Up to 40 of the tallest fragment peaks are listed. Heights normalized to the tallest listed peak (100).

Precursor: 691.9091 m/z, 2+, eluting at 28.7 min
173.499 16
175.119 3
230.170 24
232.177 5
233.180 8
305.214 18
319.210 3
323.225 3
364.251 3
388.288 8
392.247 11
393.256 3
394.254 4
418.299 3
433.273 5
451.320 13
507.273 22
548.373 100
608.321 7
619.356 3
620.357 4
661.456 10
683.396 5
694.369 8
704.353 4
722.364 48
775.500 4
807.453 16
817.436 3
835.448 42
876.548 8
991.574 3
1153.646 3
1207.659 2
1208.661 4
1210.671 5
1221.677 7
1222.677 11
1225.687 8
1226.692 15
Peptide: [TMTpro]-SDTNLPK[TMTpro] [high]
Formula: C48[13C]14H105N11[15N]4O19
Calculated mass: 1381.8062 Da
Error: -1.9 ppm
Backbone bonds with an ion: 6 of 6
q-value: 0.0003
Measured neutral mass: 1381.804 Da
Order not fixed by the main ion series: none
Annotated peaks:
m/z 548.373: y2
m/z 722.364: b4
m/z 835.448: b5
m/z 507.273: b2
m/z 305.214: tag ion
m/z 807.453: a5
m/z 451.320: y1
m/z 392.247: b1
m/z 661.456: y3
m/z 876.548: y5
m/z 694.369: a4
m/z 608.321: b3
m/z 683.396: prec-NH3^2
m/z 775.500: y4
m/z 704.353: b4-H2O
m/z 817.436: b5-H2O
m/z 364.251: a1
m/z 991.574: y6

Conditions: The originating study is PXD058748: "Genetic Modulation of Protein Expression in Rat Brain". The sample comes from Rattus norvegicus. Conditions of this sample: material: whole brain. Digestion protease: trypsin. The fragmentation method was HCD, and the measurements were made on Orbitrap Fusion.